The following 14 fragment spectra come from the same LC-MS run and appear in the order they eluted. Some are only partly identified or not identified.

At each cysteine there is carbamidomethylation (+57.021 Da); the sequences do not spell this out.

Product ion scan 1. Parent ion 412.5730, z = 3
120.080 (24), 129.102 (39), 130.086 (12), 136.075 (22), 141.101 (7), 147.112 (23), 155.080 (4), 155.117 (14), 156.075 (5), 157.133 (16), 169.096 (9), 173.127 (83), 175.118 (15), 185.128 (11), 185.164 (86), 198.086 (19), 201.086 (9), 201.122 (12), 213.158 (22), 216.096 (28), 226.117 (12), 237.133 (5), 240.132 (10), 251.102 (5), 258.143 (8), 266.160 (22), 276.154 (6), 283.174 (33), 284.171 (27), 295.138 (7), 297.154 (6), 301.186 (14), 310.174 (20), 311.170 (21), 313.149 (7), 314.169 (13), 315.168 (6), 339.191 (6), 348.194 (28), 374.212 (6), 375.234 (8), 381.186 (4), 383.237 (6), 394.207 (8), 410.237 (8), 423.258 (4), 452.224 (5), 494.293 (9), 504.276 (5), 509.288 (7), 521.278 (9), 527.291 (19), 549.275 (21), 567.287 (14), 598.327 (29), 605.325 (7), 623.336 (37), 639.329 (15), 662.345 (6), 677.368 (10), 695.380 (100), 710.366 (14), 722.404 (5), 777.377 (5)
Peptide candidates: {"VIAGSIPAGSVHK": 0.99}
Assignments: y1-H2O = 129.102, y1-NH3 = 130.086, y1 = 147.112, a2 = 185.164, internal-AGS-H2O = 198.086, b2 = 213.158, internal-AGS = 216.096, internal-PAG = 226.117, internal-GSI-H2O = 240.132, internal-GSI = 258.143, y2-H2O = 266.160, y2 = 284.171, internal-PAGS = 313.149, y7-H2O++ = 339.191, y7++ = 348.194, internal-GSVH = 381.186, y3 = 383.237, b5-H2O = 410.237, y5 = 527.291, internal-PAGSVH = 549.275, y6 = 598.327, y7-H2O = 677.368, y7 = 695.380

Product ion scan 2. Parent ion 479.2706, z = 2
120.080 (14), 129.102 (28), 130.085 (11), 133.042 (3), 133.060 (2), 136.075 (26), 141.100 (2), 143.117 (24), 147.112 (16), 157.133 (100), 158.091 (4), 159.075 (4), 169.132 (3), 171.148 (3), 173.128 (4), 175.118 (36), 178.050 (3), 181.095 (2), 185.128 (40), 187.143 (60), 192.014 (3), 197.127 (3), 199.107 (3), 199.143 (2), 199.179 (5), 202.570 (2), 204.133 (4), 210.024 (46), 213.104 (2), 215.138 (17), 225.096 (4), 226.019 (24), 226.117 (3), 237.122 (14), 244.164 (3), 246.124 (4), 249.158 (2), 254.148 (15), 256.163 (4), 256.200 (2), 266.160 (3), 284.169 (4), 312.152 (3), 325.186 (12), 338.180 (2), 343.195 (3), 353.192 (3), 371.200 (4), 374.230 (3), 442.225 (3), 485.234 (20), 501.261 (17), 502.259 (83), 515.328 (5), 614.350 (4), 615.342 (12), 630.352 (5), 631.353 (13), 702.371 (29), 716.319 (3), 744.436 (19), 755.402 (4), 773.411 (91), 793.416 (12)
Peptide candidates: {"AIASIPTER": 0.99}
Assignments: a2 = 157.133, y1-NH3 = 158.091, internal-AS = 159.075, y1 = 175.118, internal-PT-H2O = 181.095, b2 = 185.128, internal-PT = 199.107, b3 = 256.163, b4-H2O = 325.186, b4 = 343.195, y4-NH3 = 485.234, y4 = 502.259, y5 = 615.342, y6 = 702.371, y7-H2O = 755.402, y7 = 773.411

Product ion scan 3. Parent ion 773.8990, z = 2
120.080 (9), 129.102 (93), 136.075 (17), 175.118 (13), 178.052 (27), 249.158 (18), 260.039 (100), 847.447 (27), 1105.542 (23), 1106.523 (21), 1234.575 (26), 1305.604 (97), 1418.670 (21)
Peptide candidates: {"KIADQLDNIVDM(+15.99)R": 0.90}
Assignments: y1 = 175.118, y10 = 1234.575, y11 = 1305.604, y12 = 1418.670

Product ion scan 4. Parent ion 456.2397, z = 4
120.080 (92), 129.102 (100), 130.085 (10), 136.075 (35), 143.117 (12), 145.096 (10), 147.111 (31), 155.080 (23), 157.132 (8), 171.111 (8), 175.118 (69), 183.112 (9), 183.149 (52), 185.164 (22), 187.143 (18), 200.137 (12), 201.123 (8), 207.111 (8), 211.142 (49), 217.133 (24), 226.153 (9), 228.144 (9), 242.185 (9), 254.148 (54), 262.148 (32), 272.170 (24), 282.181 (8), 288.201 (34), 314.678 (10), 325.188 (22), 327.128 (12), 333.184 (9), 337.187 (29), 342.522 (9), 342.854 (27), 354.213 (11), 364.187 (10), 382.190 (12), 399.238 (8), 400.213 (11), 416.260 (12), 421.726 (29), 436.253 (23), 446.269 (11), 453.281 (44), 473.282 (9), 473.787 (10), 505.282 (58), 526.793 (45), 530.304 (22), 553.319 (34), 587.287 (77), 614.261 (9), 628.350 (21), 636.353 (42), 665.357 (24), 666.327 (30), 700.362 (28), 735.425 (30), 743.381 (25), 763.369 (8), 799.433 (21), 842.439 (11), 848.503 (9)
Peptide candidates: {"KAPGVMDNPLVM(+15.99)HQLR": 0.99}
Assignments: y1 = 175.118, b2-NH3 = 183.112, b2 = 200.137, internal-PGV = 254.148, y2 = 288.201, internal-NPL = 325.188, internal-DNP = 327.128, y8+++ = 337.187, b4 = 354.213, y3-NH3 = 399.238, y6++ = 400.213, y3 = 416.260, b5-NH3 = 436.253, b5 = 453.281, y8-CH4SO++ = 473.282, y8-CH4SO++ iso1 = 473.787, y8++ = 505.282, y4 = 553.319, internal-PGVMDN = 614.261, y5-CH4SO = 636.353, y5 = 700.362, y6-CH4SO = 735.425, y6 = 799.433, y7-CH4SO = 848.503

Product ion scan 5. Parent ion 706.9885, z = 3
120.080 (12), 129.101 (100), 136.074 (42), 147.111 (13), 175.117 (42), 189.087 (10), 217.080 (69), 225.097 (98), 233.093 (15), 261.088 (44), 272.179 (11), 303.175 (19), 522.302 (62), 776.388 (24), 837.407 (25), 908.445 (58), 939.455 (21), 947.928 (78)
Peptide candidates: {"HSPTEDEESAKAEADAYIR": 0.90}
Assignments: imm. Y = 136.074, y1 = 175.117, internal-ES-CO = 189.087, internal-ES = 217.080, b2 = 225.097, y4 = 522.302, y7 = 837.407, y8 = 908.445, y17++ = 947.928

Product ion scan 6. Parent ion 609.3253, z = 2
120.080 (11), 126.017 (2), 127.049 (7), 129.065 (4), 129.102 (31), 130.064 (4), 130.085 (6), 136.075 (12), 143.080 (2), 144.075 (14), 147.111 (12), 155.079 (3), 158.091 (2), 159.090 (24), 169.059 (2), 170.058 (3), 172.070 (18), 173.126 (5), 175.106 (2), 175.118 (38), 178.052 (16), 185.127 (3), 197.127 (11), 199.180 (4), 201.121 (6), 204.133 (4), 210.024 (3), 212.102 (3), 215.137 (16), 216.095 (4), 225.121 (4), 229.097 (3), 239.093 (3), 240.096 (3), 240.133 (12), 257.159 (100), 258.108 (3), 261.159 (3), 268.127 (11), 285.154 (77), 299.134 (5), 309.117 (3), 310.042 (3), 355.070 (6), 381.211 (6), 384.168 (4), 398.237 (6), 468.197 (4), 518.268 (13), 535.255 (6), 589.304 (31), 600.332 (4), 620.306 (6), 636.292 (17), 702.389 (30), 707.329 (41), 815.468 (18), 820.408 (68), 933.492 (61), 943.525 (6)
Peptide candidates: {"GNLLLQAWM(+15.99)R": 0.95}
Assignments: a2 = 144.075, y1-NH3 = 158.091, imm. W = 159.090, b2 = 172.070, y1 = 175.118, a3 = 257.159, b3-NH3 = 268.127, b3 = 285.154, b4-NH3 = 381.211, b4 = 398.237, y5 = 707.329, y6 = 820.408, y7 = 933.492

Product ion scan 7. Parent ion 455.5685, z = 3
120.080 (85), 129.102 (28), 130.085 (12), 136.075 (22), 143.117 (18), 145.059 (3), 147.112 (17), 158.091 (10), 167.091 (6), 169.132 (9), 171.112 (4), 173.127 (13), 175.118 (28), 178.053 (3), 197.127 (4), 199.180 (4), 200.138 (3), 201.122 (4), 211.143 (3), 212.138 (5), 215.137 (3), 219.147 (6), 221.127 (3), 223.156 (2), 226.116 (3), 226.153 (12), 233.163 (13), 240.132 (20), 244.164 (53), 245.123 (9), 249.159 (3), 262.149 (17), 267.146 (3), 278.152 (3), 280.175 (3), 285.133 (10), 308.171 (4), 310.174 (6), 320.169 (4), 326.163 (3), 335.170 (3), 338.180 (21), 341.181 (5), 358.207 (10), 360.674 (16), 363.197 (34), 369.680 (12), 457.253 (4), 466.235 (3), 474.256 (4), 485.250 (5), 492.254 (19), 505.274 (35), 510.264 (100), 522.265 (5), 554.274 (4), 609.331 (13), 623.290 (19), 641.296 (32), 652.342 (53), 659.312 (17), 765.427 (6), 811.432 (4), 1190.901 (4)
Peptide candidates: {"SIHFSSPVFTSR": 0.99}
Assignments: imm. F = 120.080, y1-NH3 = 158.091, internal-PV-CO = 169.132, a2 = 173.127, y1 = 175.118, internal-PV = 197.127, b2 = 201.122, y2-NH3 = 245.123, y2 = 262.149, internal-HF = 285.133, b3-H2O = 320.169, b3 = 338.180, y3 = 363.197, b7-H2O++ = 369.680, a4 = 457.253, b4 = 485.250, y4-H2O = 492.254, y4 = 510.264, b5-H2O = 554.274, y5 = 609.331, b6-H2O = 641.296, b6 = 659.312

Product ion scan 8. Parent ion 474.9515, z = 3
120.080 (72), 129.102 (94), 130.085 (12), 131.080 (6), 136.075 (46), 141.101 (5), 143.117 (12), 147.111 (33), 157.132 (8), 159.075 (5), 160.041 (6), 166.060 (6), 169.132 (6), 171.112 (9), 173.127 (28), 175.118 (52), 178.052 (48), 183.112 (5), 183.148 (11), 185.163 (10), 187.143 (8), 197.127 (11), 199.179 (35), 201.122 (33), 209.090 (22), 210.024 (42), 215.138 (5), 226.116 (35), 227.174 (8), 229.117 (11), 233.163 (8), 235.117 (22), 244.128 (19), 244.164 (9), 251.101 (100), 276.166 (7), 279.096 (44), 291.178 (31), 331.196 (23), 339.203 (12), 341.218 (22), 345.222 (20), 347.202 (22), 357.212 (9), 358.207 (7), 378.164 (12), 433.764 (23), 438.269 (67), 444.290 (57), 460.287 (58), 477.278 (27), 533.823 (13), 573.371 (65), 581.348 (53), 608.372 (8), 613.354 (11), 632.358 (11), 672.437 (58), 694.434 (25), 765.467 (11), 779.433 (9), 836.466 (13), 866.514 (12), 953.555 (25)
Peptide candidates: {"DKLLSTALHVAVR": 0.99}
Assignments: y1 = 175.118, b2-H2O = 226.116, b2 = 244.128, y5++ = 291.178, b3-H2O = 339.203, y3 = 345.222, b3 = 357.212, y8++ = 433.764, y4 = 444.290, y9++ = 477.278, y10++ = 533.823, y5 = 581.348, y6 = 694.434, y7 = 765.467, y8 = 866.514, y9 = 953.555

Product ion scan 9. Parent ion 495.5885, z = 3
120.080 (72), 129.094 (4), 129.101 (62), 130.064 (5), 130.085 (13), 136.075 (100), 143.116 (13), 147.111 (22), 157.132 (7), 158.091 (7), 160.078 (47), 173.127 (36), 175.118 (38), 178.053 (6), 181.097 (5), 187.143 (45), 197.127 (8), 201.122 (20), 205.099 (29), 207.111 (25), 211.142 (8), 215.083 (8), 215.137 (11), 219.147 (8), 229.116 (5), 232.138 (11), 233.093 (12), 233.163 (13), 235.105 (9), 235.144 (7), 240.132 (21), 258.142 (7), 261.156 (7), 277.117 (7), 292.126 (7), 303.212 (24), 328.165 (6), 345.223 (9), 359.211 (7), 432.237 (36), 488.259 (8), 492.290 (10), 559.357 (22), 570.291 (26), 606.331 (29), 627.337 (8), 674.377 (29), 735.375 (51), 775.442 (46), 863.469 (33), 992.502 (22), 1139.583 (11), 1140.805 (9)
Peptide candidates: {"MTIFEKENFIGR": 0.99}
Assignments: imm. F = 120.080, y1-NH3 = 158.091, y1 = 175.118, a2 = 205.099, b2-H2O = 215.083, y2 = 232.138, b2 = 233.093, b3-H2O = 328.165, y3 = 345.223, y7++ = 432.237, y4 = 492.290, y9++ = 570.291, y5 = 606.331, y6 = 735.375, y7 = 863.469, y8 = 992.502, y9 = 1139.583

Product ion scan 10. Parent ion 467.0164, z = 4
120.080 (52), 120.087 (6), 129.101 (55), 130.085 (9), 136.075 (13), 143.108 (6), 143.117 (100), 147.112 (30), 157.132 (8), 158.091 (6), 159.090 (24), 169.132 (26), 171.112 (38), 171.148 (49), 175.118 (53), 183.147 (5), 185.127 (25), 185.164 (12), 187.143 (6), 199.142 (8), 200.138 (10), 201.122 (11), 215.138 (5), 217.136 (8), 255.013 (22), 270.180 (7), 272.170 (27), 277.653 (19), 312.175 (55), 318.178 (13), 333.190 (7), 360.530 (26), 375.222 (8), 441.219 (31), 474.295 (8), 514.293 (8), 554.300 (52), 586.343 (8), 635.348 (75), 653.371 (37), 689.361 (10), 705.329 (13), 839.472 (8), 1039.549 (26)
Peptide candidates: {"GLVVTDLKAESVVLEHR": 0.99}
Assignments: a2 = 143.117, y1-NH3 = 158.091, b2 = 171.112, internal-VV-CO = 171.148, y1 = 175.118, internal-VV = 199.142, internal-KA = 200.138, internal-VT = 201.122, b3 = 270.180, y4++ = 277.653, y2 = 312.175, y5-H2O++ = 318.178, y3 = 441.219, y4 = 554.300, y5 = 653.371, y7 = 839.472, y9 = 1039.549

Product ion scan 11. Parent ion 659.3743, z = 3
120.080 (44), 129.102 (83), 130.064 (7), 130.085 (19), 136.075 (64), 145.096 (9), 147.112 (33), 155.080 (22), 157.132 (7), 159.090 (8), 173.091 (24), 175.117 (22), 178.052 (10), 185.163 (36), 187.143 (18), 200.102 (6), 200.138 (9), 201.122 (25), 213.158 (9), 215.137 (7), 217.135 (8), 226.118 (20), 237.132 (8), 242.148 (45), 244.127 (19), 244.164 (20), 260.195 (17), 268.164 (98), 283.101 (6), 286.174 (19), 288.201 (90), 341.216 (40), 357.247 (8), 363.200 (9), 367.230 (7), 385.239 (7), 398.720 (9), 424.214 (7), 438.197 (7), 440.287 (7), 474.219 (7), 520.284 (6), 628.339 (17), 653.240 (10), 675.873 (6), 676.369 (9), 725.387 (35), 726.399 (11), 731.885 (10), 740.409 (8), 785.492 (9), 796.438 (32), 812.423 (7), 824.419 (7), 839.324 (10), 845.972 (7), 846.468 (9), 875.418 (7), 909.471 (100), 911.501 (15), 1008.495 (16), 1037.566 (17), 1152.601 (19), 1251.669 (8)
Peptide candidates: {"ATLVLQVVDKPSPPQDLR": 0.99}
Assignments: a2 = 145.096, b2-H2O = 155.080, b2 = 173.091, y1 = 175.117, internal-LV-CO = 185.163, internal-TL-CO = 187.143, internal-LV = 213.158, internal-TL = 215.137, internal-PQ = 226.118, internal-LQ = 242.148, internal-DK = 244.127, b3-H2O = 268.164, b3 = 286.174, y2 = 288.201, internal-VLQ = 341.216, a4 = 357.247, y6++ = 363.200, b4-H2O = 367.230, b4 = 385.239, internal-PPQD = 438.197, internal-VLQV = 440.287, y5 = 628.339, y12++ = 675.873, y12++ iso1 = 676.369, y6 = 725.387, y14++ = 796.438, y7 = 812.423, y15++ = 845.972, y15++ iso1 = 846.468, y8 = 909.471, y9 = 1037.566, y10 = 1152.601, y11 = 1251.669

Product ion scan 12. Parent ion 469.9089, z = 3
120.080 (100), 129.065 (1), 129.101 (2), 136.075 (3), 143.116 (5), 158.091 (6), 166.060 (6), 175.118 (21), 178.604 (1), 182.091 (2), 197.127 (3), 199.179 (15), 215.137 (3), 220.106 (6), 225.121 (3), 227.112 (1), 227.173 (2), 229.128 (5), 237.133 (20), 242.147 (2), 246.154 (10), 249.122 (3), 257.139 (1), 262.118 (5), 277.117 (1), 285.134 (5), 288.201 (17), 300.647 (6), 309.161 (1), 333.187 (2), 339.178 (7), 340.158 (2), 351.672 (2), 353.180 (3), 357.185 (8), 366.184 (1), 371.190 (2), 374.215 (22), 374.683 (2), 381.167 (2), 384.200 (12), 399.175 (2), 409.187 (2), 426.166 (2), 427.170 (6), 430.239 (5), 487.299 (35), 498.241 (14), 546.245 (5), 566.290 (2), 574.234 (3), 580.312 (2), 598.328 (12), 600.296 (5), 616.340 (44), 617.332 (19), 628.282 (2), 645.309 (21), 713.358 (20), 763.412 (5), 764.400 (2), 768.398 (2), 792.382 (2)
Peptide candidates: {"LDDTSLEFLQAR": 0.50, "LDDTSLFELQAR": 0.35}
Assignments, taking the likeliest candidate: imm. F = 120.080, y1-NH3 = 158.091, y1 = 175.118, y2-NH3 = 229.128, y2 = 246.154, internal-EF-CO = 249.122, internal-EF = 277.117, y3-NH3 = 357.185, y3 = 374.215, y7-NH3++ = 430.239, y4 = 487.299, b6 = 645.309, y6 = 763.412

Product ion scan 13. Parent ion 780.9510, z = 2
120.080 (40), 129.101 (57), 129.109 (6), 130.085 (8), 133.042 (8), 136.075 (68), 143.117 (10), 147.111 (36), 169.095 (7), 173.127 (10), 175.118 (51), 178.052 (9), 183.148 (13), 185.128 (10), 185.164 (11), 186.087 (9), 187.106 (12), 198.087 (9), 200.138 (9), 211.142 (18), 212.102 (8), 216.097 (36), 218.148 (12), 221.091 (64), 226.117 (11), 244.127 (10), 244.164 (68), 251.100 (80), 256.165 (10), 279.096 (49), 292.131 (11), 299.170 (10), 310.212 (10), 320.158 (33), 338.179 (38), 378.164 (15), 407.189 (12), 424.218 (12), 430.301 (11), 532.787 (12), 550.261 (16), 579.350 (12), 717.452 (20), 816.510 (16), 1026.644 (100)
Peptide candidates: {"YGVSQPLVSSIIVAK": 0.99}
Assignments: y1-H2O = 129.101, y1-NH3 = 130.085, imm. Y = 136.075, y1 = 147.111, y2-H2O = 200.138, y2 = 218.148, b2 = 221.091, internal-GVS-H2O = 226.117, internal-GVS = 244.127, internal-PLV = 310.212, b3 = 320.158, b4 = 407.189, y4 = 430.301, y7 = 717.452, y8 = 816.510, y10 = 1026.644

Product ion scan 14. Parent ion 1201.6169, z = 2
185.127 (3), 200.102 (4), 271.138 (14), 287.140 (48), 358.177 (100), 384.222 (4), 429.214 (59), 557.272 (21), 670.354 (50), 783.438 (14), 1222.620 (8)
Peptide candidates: {"(+42.01)-MIAAQLLAYYFTELKDDQVK": 0.90}
Assignments: internal-IA = 185.127, internal-AQ = 200.102, internal-AAQ = 271.138, b2 = 287.140, b3 = 358.177, internal-IAAQ = 384.222, b4 = 429.214, b5 = 557.272, b6 = 670.354, b7 = 783.438, y10 = 1222.620

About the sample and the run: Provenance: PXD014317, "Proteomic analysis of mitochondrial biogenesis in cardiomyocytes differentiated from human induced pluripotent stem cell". Species in the dataset: Homo sapiens and Mus musculus. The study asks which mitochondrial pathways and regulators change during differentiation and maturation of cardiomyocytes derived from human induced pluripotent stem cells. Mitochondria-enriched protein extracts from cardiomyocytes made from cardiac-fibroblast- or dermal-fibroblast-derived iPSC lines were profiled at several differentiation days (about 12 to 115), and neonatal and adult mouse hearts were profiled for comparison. Sample conditions: material: iPSC-derived cardiomyocytes; time: day 40 of differentiation; extract: mitochondria-enriched protein extract. The proteins underwent trypsin digestion. MS instrument: Q Exactive.